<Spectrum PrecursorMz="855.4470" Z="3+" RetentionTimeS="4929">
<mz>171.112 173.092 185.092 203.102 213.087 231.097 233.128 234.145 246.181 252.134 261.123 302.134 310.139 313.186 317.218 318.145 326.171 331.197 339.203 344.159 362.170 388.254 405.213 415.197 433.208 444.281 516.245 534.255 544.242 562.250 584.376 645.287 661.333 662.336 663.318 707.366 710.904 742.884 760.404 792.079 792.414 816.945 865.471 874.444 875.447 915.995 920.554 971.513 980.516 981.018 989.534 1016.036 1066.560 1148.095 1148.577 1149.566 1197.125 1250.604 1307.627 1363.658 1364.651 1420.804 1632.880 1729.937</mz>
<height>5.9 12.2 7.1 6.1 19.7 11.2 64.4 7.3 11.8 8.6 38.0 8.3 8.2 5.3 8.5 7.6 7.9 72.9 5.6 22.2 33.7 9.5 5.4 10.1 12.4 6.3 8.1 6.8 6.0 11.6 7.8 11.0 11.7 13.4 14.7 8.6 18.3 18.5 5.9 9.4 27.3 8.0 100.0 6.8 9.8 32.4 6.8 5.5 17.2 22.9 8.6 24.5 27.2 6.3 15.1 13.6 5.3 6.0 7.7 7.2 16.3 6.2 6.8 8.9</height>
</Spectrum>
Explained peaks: 173.09 b2; 246.18 y2; 252.13 b3-H2O; 302.13 int(TAE); 310.14 int(PPD); 317.22 y3; 339.20 int(APVA); 344.16 int(TPY-H2O); 362.17 int(TPY); 388.25 y4; 405.21 a4; 415.20 b4-H2O; 433.21 b4; 516.25 b5-H2O; 534.26 b5; 562.25 int(PYTAE); 584.38 y6; 710.90 y14 2+; 816.95 y16 2+; 865.47 y17 2+; 916.00 y18 2+; 920.55 y10; 971.51 y19-H2O 2+; 980.52 y19 2+; 981.02 y19 2+ isotope; 1016.04 y20 2+; 1066.56 y21 2+; 1148.10 y22 2+; 1420.80 y14; 1632.88 y16; 1729.94 y17
Likeliest peptide: ATPYTAETPPDWASRPAPAPVAAVK
Confidence in the match: high
Alternative assignments: nothing close
PTMs: none; Theoretical neutral mass: 2563.3071 Da; Error: +4.7 ppm; Backbone bonds with an ion: 14 of 24; Protein: DNA 3'-5' helicase (SPO3873, Q5LLP9); Location: 907-931; Species: Ruegeria pomeroyi; Order taken from the database: A1-T2, P10-D11, W12-R15, P16-A19, P20-V21, V24-K25

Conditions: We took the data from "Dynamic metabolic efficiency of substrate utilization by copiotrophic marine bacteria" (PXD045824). Species listed for the study: Alteromonas macleodii and Ruegeria pomeroyi DSS-3. Conditions of this sample: strain: DSS-3; material: cells; medium: glucose + acetate. Proteins were subjected to digestion with trypsin. Mass spectrometer: Orbitrap Fusion.